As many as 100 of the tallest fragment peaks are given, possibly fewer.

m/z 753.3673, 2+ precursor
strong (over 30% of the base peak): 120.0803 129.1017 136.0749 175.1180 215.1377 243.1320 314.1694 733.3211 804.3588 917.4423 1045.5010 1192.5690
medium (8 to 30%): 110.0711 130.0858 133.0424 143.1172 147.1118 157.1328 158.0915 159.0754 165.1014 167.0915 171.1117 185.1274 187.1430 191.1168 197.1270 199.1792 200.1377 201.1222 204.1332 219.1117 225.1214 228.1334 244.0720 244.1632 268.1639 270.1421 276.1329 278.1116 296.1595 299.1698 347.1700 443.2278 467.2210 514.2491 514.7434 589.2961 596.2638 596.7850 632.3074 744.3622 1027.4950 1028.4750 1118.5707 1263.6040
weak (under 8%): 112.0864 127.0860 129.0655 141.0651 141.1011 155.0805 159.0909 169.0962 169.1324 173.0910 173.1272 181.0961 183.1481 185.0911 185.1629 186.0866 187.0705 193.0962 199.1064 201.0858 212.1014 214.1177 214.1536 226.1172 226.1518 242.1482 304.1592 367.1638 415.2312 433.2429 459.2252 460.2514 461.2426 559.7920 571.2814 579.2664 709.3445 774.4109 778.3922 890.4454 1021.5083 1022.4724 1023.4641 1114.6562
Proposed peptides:
* ELAFQIAHEYER [very likely]
Chemical formula: C68H100N18O21
Theoretical neutral mass: 1504.7310 Da
Bonds covered: 10 of 11
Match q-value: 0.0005
Protein match: RNA helicase (helicase_5, B7GEM2)
Taxon: Phaeodactylum tricornutum
Measured neutral mass: 1504.720 Da
Peak identities: 175.1180 = y1; 304.1592 = y2; 467.2210 = y3; 596.2638 = y4; 733.3211 = y5; 804.3588 = y6; 917.4423 = y7; 459.2252 = y7^2; 1045.5010 = y8; 1192.5690 = y9; 596.7850 = y9^2; 1263.6040 = y10; 632.3074 = y10^2; 243.1320 = b2; 314.1694 = b3; 589.2961 = b5; 158.0915 = y1-17; 1027.4950 = y8-18; 1028.4750 = y8-17; 514.2491 = y8-18^2; 514.7434 = y8-17^2; 225.1214 = b2-18; 296.1595 = b3-18; 443.2278 = b4-18; 571.2814 = b5-18; 1021.5083 = b9-18; 215.1377 = a2; 744.3622 = precursor-18^2; 157.1328 = LA-28 internal; 185.1274 = LA internal; 191.1168 = AF-28 internal; 214.1536 = QI-28 internal; 219.1117 = AF internal; 242.1482 = QI internal; 276.1329 = FQ internal; 347.1700 = AFQ internal; 460.2514 = LAFQ internal; 110.0711 = imm. H; 112.0864 = imm. R-17; 120.0803 = imm. F; 136.0749 = imm. Y

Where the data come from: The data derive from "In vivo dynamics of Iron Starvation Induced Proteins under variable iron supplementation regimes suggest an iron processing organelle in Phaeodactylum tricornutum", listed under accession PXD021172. This sample is of Phaeodactylum tricornutum origin. Sample details: material: cells. Cleaved with trypsin. The measurements were made on Q Exactive Plus.